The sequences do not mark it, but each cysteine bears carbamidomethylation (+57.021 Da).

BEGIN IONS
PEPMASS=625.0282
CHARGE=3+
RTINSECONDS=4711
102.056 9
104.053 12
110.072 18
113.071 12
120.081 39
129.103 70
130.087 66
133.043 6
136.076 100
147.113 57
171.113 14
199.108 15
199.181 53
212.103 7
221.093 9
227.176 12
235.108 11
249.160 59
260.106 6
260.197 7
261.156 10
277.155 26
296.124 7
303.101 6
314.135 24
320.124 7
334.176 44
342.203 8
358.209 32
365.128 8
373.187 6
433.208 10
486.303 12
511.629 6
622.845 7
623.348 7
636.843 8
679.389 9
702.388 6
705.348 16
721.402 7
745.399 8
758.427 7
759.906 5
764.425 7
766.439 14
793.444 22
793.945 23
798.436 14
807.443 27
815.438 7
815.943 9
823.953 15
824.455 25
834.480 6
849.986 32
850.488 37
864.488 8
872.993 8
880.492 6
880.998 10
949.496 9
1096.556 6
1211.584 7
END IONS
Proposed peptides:
1. LIDFGLARRLENAGSLK - 0.90
Modifications: none; Chemical formula: C83H141N25O24; Mass error: +2.5 ppm; Explained intensity: 40%; Backbone bonds with an ion: 5 of 16; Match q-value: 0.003; Protein match: Myosin light chain kinase, smooth muscle (Mylk, Q6PDN3); Organism: Mus musculus; Measured neutral mass: 1872.063 Da
Matched peaks: [(102.056, "imm E"), (120.081, "imm F"), (129.103, "y1-18"), (130.087, "y1-17"), (147.113, "y1"), (199.181, "a2"), (227.176, "b2"), (260.197, "y2"), (320.124, "int(DFG)"), (342.203, "b3"), (433.208, "int(IDFG)"), (766.439, "y14^2+"), (798.436, "b15-18^2+"), (807.443, "b15^2+"), (815.438, "y15-17^2+"), (815.943, "y15-17^2+ M+1"), (823.953, "y15^2+"), (824.455, "y15^2+ M+1"), (880.492, "y16^2+"), (880.998, "y16^2+ M+1")]
Apparently also in the isolation window: LYGMPTDFGFCVKPNK [z=3] - y2 261.156, b2 277.155, b3 334.176, y3 358.209, y4 486.303, y6 745.399, y8 949.496, y9 1096.556, y10 1211.584

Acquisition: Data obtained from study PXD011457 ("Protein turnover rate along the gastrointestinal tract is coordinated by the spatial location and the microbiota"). Organism: Mus musculus. The peptides come from proteins digested with trypsin. Fragmentation = HCD.